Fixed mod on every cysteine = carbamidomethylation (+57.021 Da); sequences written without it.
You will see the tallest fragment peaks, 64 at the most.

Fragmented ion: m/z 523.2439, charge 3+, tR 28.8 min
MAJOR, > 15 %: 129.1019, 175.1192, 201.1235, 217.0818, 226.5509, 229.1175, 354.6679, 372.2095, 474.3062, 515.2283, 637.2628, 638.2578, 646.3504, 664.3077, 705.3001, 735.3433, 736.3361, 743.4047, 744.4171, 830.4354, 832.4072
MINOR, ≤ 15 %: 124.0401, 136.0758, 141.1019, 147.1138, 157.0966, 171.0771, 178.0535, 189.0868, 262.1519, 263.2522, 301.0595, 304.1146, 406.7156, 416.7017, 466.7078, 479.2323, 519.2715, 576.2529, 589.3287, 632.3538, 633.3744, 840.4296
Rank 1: SYRDDVPASCIER [very strong]
Molecular formula: C64H102N20O24S; Calculated mass: 1566.7097 Da; Share of listed intensity explained: 22%; Neutral mass: 1566.710 Da; Stretches of unproven order: S1-D5, S9-C10, I11-E12
Peak assignments:
136.0758 → immonium Y
175.1192 → y1
416.7017 → y7++
515.2283 → y9-NH3++
576.2529 → b10++
637.2628 → b5
664.3077 → y5
735.3433 → y6
736.3361 → b6
832.4072 → y7
Apparently also in the isolation window: TDSPGDLVSR/2 at m/z 523.76, with b2 217.0818, y2 262.1519, b3 304.1146, y4 474.3062, y6 646.3504, y7 743.4047, y8 830.4354

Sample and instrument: Species sampled: Fomitopsis pinicola. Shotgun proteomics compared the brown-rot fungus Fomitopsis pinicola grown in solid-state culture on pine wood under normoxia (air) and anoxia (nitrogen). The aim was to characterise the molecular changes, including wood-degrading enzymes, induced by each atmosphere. Digestion of the proteins employed trypsin. Source instrument: Orbitrap Exploris 480.